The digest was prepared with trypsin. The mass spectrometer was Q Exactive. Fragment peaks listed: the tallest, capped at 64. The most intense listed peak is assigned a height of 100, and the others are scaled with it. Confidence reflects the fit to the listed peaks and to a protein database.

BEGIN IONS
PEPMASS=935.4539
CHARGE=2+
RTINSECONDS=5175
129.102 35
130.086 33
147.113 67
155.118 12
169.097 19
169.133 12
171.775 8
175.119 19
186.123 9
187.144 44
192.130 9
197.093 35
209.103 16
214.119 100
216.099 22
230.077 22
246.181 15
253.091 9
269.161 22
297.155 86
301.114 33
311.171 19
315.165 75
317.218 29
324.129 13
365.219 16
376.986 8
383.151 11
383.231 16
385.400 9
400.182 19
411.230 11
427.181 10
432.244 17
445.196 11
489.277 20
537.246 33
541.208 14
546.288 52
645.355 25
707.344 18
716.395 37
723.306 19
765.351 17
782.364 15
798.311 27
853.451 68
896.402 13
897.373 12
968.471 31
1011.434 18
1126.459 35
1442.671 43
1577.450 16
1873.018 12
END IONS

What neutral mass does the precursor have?
1868.893 Da, where the mass equals 2 times (m/z − 1.00728).

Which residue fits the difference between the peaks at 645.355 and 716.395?
Between the peaks lies a gap of 71.040, matching alanine (A), for which the residue mass is 71.037.

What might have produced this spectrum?
VNTIDDMLDHAVNDAVK, 99%

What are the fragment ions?
129.102 (y(1)-H2O), 130.086 (y(1)-NH3), 147.113 (y(1)), 186.123 (a(2)), 197.093 (b(2)-NH3), 209.103 (internal HA), 214.119 (b(2)), 216.099 (internal NT), 230.077 (internal ND), 246.181 (y(2)), 253.091 (internal DH), 297.155 (b(3)-H2O), 301.114 (internal NDA), 315.165 (b(3)), 317.218 (y(3)), 324.129 (internal DHA), 400.182 (internal AVND), 432.244 (y(4)), 445.196 (internal TIDD), 546.288 (y(5)), 645.355 (y(6)), 716.395 (y(7)), 853.451 (y(8)), 968.471 (y(9))

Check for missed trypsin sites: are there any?
No missed sites.